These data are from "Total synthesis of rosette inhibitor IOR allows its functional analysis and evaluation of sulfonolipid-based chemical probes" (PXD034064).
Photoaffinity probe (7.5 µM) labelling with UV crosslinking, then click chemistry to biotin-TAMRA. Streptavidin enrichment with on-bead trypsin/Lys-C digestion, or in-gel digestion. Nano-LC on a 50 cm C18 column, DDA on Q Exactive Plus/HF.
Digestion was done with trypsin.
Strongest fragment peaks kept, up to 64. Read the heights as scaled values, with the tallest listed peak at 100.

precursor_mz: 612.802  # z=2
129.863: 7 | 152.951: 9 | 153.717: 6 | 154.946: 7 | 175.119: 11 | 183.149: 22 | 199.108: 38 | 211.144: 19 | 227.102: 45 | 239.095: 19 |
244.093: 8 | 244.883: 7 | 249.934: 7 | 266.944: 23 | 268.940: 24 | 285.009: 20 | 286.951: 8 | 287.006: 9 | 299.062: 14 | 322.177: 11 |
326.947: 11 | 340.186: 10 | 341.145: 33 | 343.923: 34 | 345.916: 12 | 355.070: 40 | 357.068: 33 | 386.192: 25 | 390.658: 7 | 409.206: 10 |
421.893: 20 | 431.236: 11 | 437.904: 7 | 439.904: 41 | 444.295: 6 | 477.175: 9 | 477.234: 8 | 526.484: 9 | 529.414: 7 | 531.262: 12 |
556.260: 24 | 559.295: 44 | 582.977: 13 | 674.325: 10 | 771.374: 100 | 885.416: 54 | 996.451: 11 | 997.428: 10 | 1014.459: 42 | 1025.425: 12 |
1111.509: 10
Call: LPENPDQQQR
Match probability: 99%
Chemical formula: C50H81N17O19 | Cleavages seen: 8 of 9 | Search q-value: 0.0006 | Protein: Uncharacterized protein (PTSG_01927, F2TZC9) | Taxon: Salpingoeca rosetta | Residues whose order the peaks leave open: none
Marked peaks: 175.119 (y1); 183.149 (a2); 199.108 (internal PE-CO); 211.144 (b2); 227.102 (internal PE); 244.093 (internal EN); 322.177 (b3-H2O); 340.186 (b3); 341.145 (internal PEN); 386.192 (y6 2+); 431.236 (y3); 556.260 (y9 2+); 559.295 (y4); 674.325 (y5); 771.374 (y6); 885.416 (y7); 996.451 (y8-H2O); 997.428 (y8-NH3); 1014.459 (y8); 1111.509 (y9)